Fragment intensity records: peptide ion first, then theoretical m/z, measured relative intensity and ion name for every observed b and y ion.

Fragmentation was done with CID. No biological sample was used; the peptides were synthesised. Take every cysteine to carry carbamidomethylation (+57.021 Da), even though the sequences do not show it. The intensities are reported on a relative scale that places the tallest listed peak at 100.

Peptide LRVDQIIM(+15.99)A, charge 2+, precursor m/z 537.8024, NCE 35
237.090 <41> = y2
270.192 <2> = b2
350.174 <19> = y3
369.261 <1> = b3
419.761 <6> = b7^2+
463.258 <15> = y4
481.260 <3> = y8^2+
484.288 <49> = b4
493.279 <100> = b8^2+
591.317 <9> = y5
612.346 <8> = b5
725.430 <30> = b6
805.412 <3> = y7
838.515 <86> = b7

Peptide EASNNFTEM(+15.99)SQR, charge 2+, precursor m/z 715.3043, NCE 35
303.178 <6> = y2
384.171 <4> = y6^2+
390.210 <25> = y3
402.162 <1> = b4
514.727 <3> = y8^2+
516.205 <4> = b5
537.245 <35> = y4
571.748 <8> = y9^2+
615.264 <43> = y10^2+
650.783 <3> = y11^2+
663.273 <6> = b6
666.288 <50> = y5
764.321 <2> = b7
767.335 <100> = y6
893.364 <3> = b8
914.404 <43> = y7
1028.447 <18> = y8
1040.399 <3> = b9
1127.431 <1> = b10
1142.490 <5> = y9
1229.521 <3> = y10
1255.490 <3> = b11

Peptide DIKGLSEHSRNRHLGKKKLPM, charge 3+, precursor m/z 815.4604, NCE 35
247.111 <10> = y2
360.195 <3> = y3
488.290 <1> = y4
616.385 <1> = y5
697.368 <4> = b12^2+
739.448 <11> = y12^2+
743.393 <2> = b7
744.480 <1> = y6
765.898 <12> = b13^2+
782.964 <7> = y13^2+
801.502 <1> = y7
851.494 <9> = y14^2+
914.998 <7> = b16^2+
916.015 <2> = y15^2+
959.531 <3> = y16^2+
979.046 <12> = b17^2+
1016.073 <2> = y17^2+
1043.093 <36> = b18^2+
1044.584 <11> = y18^2+
1051.645 <2> = y9
1099.635 <100> = b19^2+
1108.631 <5> = y19^2+

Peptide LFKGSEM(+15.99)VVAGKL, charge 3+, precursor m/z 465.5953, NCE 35
244.166 <14> = y5^2+
260.197 <3> = y2
261.160 <10> = b2
293.700 <6> = y6^2+
317.218 <25> = y3
367.217 <15> = y7^2+
388.255 <100> = y4
389.255 <27> = b3
405.197 <45> = b7^2+
431.739 <6> = y8^2+
446.276 <15> = b4
454.731 <53> = b8^2+
487.324 <66> = y5
504.265 <36> = b9^2+
533.308 <2> = b5
539.784 <31> = b10^2+
568.294 <81> = b11^2+
586.392 <23> = y6
632.342 <21> = b12^2+
641.347 <35> = y12^2+
662.351 <7> = b6
733.428 <2> = y7
809.386 <16> = b7
908.455 <17> = b8
1078.560 <1> = b10

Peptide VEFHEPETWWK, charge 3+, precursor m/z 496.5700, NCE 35
229.118 <10> = b2
321.648 <3> = b5^2+
333.192 <1> = y2
423.711 <12> = y6^2+
434.695 <4> = b7^2+
485.219 <3> = b8^2+
513.246 <2> = b4
519.271 <2> = y3
556.762 <4> = y8^2+
620.319 <6> = y4
630.296 <100> = y9^2+
642.288 <4> = b5
694.817 <20> = y10^2+
846.414 <6> = y6
975.457 <3> = y7

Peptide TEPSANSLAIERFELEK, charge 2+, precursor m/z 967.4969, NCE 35
389.239 <4> = y3
665.350 <3> = y5
724.891 <1> = y12^2+
760.409 <3> = y13^2+
800.378 <1> = b8
821.452 <9> = y6
829.923 <2> = b15^2+
852.452 <100> = y15^2+
871.416 <1> = b9
894.444 <3> = b16^2+
916.973 <1> = y16^2+
950.494 <12> = y7
1063.578 <6> = y8
1113.542 <2> = b11
1134.615 <8> = y9
1247.699 <4> = y10
1334.731 <4> = y11
1416.712 <2> = b13
1448.774 <3> = y12
1545.754 <7> = b14
1606.844 <2> = y14
1658.838 <5> = b15
1787.881 <2> = b16

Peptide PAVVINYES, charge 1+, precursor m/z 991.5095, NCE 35
367.234 <27> = b4
398.156 <2> = y3
480.318 <39> = b5
512.199 <2> = y4
594.361 <26> = b6
625.283 <13> = y5
724.351 <9> = y6
757.424 <100> = b7
823.420 <7> = y7
886.467 <97> = b8

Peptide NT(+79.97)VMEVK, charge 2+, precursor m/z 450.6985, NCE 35
147.113 <34> = y1
246.181 <90> = y2
253.636 <3> = y4^2+
296.064 <44> = b2
303.170 <10> = y5^2+
375.224 <51> = y3
393.677 <39> = y6^2+
395.133 <25> = b3
506.264 <100> = y4
526.173 <25> = b4
605.333 <95> = y5
655.216 <42> = b5
754.284 <45> = b6
786.347 <11> = y6

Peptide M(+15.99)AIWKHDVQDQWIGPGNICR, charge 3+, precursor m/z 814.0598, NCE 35
332.164 <5> = b3
335.150 <2> = y2
358.679 <2> = y6^2+
387.190 <1> = y7^2+
443.732 <2> = y8^2+
448.234 <2> = y3
518.243 <3> = b4
536.771 <1> = y9^2+
562.277 <2> = y4
563.279 <3> = b9^2+
600.801 <3> = y10^2+
619.298 <3> = y5
620.793 <20> = b10^2+
646.338 <2> = b5
658.314 <2> = y11^2+
684.822 <11> = b11^2+
716.351 <35> = y6
722.344 <4> = y12^2+
771.878 <5> = y13^2+
773.372 <100> = y7
777.862 <42> = b12^2+
783.397 <6> = b6
834.404 <44> = b13^2+
862.914 <26> = b14^2+
886.456 <33> = y8
897.921 <2> = y15^2+
898.424 <4> = b7
911.441 <1> = b15^2+
939.951 <2> = b16^2+
961.968 <3> = y16^2+
996.973 <2> = b17^2+
997.492 <7> = b8
1055.008 <12> = y17^2+
1072.536 <10> = y9
1111.550 <4> = y18^2+
1125.551 <3> = b9
1133.530 <5> = b19^2+
1147.068 <1> = y19^2+
1200.594 <8> = y10
1240.578 <4> = b10
1315.621 <3> = y11
1368.636 <1> = b11

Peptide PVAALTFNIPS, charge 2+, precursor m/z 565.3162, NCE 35
203.103 <34> = y2
316.187 <5> = y3
339.203 <4> = b4
430.230 <6> = y4
452.287 <14> = b5
553.334 <26> = b6
577.298 <19> = y5
678.346 <10> = y6
700.403 <4> = b7
791.430 <1> = y7
814.446 <6> = b8
862.467 <2> = y8
927.530 <100> = b9
1024.583 <1> = b10

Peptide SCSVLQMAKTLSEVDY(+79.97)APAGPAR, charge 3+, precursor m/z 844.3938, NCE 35
284.664 <1> = y6^2+
343.209 <3> = y3
400.230 <9> = y4
434.170 <1> = b4
441.697 <2> = y8^2+
471.267 <3> = y5
499.211 <2> = y9^2+
547.254 <2> = b5
548.745 <12> = y10^2+
553.770 <3> = b10^2+
568.320 <100> = y6
610.312 <4> = b11^2+
613.266 <3> = y11^2+
639.357 <32> = y7
653.828 <4> = b12^2+
656.782 <8> = y12^2+
675.313 <5> = b6
713.324 <3> = y13^2+
718.350 <20> = b13^2+
763.848 <4> = y14^2+
767.884 <32> = b14^2+
806.354 <10> = b7
825.397 <24> = b15^2+
827.895 <6> = y15^2+
863.414 <6> = y16^2+
877.391 <6> = b8
882.387 <28> = y8
928.934 <6> = y17^2+
946.912 <7> = b16^2+
982.431 <56> = b17^2+
992.964 <1> = y18^2+
997.414 <64> = y9
1005.486 <5> = b9
1030.957 <2> = b18^2+
1049.506 <8> = y19^2+
1066.476 <9> = b19^2+
1094.986 <5> = b20^2+
1096.482 <24> = y10
1099.040 <5> = y20^2+
1106.533 <4> = b10
1142.556 <7> = y21^2+
1143.513 <4> = b21^2+
1179.031 <2> = b22^2+
1219.617 <10> = b11
1222.571 <1> = y22^2+
1225.525 <3> = y11
1306.649 <4> = b12
1312.557 <5> = y12
1435.692 <5> = b13
1534.760 <2> = b14